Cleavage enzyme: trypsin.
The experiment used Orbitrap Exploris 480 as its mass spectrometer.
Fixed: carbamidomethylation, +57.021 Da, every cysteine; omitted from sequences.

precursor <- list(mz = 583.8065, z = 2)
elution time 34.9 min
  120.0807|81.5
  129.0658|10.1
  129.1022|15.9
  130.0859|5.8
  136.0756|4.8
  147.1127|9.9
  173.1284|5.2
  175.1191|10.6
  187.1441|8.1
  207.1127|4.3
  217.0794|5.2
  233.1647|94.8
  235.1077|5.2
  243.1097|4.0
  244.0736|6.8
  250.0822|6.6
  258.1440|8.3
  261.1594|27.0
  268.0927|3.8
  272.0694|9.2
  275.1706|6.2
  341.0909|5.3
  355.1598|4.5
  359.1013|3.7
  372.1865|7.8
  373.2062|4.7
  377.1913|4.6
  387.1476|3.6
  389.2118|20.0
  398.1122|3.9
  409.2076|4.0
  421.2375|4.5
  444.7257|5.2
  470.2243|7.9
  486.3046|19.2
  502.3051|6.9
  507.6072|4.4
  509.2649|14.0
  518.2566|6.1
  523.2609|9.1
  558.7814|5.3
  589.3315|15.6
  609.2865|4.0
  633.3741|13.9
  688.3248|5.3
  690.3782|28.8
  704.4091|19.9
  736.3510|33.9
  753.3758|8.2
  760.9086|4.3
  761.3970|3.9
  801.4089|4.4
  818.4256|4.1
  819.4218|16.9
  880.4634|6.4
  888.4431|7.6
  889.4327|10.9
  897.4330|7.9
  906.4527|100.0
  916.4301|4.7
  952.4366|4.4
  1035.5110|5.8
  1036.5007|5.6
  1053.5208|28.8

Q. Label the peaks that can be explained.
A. 120.0807 immonium F, 129.1022 y1-H2O, 130.0859 y1-NH3, 147.1127 y1, 207.1127 FS-CO internal, 233.1647 a2, 235.1077 FS internal, 243.1097 NQ internal, 258.1440 y2-NH3, 261.1594 b2, 275.1706 y2, 372.1865 y3-NH3, 389.2118 y3, 444.7257 y8-H2O²⁺, 518.2566 y9-H2O²⁺, 589.3315 y5, 690.3782 y6, 801.4089 y7-H2O, 819.4218 y7, 888.4431 y8-H2O, 889.4327 y8-NH3, 906.4527 y8, 1035.5110 y9-H2O, 1036.5007 y9-NH3, 1053.5208 y9

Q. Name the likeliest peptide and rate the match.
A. IFSETSLNQK
ID confidence: confident

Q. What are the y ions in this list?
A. y1, y2, y3, y5, y6, y7, y8 and y9.